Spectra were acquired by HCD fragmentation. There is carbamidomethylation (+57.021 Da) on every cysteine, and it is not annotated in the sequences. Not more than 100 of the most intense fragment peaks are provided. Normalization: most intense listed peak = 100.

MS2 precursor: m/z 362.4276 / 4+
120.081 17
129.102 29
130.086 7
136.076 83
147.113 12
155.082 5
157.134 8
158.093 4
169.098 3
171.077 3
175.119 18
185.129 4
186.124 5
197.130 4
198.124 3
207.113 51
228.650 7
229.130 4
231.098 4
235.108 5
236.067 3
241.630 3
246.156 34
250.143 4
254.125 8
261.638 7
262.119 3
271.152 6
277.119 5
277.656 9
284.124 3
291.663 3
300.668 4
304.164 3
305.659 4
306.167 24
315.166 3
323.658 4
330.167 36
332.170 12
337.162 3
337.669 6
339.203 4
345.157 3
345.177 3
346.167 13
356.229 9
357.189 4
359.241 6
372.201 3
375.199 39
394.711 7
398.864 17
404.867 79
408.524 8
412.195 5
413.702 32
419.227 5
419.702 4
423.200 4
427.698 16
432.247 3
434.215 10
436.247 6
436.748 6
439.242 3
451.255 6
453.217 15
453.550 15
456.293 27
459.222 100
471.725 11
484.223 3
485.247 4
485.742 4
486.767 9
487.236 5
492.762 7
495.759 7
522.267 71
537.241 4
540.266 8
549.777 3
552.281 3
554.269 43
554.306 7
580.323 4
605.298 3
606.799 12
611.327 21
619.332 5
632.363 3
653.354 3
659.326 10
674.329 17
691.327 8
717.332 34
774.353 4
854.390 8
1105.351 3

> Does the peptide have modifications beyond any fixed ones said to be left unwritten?
No, none.

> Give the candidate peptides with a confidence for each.
AYNRPADHFEAR
Estimated confidence: 99%

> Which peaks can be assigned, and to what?
459.222 is y11^3; 136.076 is imm. Y; 404.867 is y10^3; 522.267 is y4; 207.113 is a2; 375.199 is y3; 330.167 is y5^2; 246.156 is y2; 175.119 is y1; 120.081 is imm. F; 606.799 is y10^2; 471.725 is y8^2; 659.326 is y5; 434.215 is YNR internal; 261.638 is y4^2; 271.152 is NR internal; 277.119 is FE internal; 235.108 is b2; 357.189 is y3-18; 158.093 is y1-17; 229.130 is y2-17; 774.353 is y6; 423.200 is y7^2; 549.777 is y9^2; 439.242 is NRPA internal; 169.098 is PA internal; 284.124 is PAD internal

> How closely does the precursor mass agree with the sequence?
The expected m/z is 362.4273, making the error +0.9 ppm.

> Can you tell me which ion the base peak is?
m/z 459.222, ion y11^3, the last 11 residues (YNRPADHFEAR), charge 3+.